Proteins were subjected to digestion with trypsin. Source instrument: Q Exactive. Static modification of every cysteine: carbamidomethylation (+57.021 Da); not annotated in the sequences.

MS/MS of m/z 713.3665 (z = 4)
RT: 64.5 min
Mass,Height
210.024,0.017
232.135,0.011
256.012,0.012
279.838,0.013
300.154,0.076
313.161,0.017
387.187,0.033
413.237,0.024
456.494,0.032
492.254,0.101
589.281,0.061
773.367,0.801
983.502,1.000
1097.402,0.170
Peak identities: y5 (589.281); y7 +PS (773.367); y7^2+ (387.187); y9 +PL (983.502); y9^2+ (492.254); b3 +DAI (300.154); b4 +L (413.237)
Sequence: DAILLASQDINEWAVIDPLPSYGHGR
Probability correct: 0.60
Other candidates: -